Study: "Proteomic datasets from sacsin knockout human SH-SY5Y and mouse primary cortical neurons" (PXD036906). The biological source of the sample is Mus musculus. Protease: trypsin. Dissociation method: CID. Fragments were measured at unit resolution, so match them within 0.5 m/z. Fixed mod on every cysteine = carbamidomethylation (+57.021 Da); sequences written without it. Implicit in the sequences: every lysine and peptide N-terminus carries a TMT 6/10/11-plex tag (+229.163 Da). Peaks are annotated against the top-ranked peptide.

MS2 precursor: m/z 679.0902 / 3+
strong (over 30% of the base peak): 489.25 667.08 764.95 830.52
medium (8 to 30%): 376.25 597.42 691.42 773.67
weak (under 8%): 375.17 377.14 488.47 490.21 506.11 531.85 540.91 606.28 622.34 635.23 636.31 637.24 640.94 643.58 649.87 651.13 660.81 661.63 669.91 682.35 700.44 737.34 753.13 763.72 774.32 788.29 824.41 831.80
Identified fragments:
376.25 → y1
489.25 → y2
636.31 → y3
737.34 → y4
824.41 → y5
606.28 → b9^2
649.87 → b10^2
773.67 → b12^2
830.52 → b13^2
540.91 → b8-18^2
597.42 → b9-18^2
640.94 → b10-18^2
691.42 → b11-18^2
764.95 → b12-18^2
377.14 → y1 M+1
490.21 → y2 M+1
637.24 → y3 M+1
Candidate: LNQVLLTSISTFIK
Confidence in the match: highly likely
Molecular formula: C89[13C]8H165N19[15N]2O25; Monoisotopic mass: 2034.2495 Da; Matched intensity: 80%; Cleavages seen: 5 of 13; Taxon: Mus musculus